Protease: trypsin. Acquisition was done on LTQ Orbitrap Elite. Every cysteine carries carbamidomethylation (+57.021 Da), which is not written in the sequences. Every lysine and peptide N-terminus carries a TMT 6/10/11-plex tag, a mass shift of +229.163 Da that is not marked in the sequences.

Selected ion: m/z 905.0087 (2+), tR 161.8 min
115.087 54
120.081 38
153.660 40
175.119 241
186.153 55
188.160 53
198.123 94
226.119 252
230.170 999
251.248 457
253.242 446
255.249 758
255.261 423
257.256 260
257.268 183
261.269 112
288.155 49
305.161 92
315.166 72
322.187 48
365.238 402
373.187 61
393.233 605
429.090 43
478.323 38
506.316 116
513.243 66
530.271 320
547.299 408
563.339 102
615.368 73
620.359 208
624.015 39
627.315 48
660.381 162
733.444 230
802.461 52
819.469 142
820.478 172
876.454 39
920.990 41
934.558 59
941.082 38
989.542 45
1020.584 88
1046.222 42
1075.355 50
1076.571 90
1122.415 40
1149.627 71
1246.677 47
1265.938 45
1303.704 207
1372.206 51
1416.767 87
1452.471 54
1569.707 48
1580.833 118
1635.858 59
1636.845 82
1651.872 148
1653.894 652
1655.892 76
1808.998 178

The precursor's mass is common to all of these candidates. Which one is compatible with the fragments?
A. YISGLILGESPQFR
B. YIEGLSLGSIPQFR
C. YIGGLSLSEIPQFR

C

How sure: firm
What each peak is:
- Imm-F, 120.081
- y1, 175.119
- whole tag, 230.170
- internal-SLS, 288.155
- y2-NH3, 305.161
- internal-GGLS, 315.166
- y2, 322.187
- a1, 365.238
- internal-PQF, 373.187
- b1, 393.233
- a2, 478.323
- b2, 506.316
- y4-NH3, 530.271
- y4, 547.299
- b3, 563.339
- b4, 620.359
- y5, 660.381
- b5, 733.444
- b6-H2O, 802.461
- b6, 820.478
- y7, 876.454
- y8, 989.542
- b8, 1020.584
- y9, 1076.571
- b9, 1149.627
- y11, 1246.677
- y12, 1303.704
- prec, 1808.998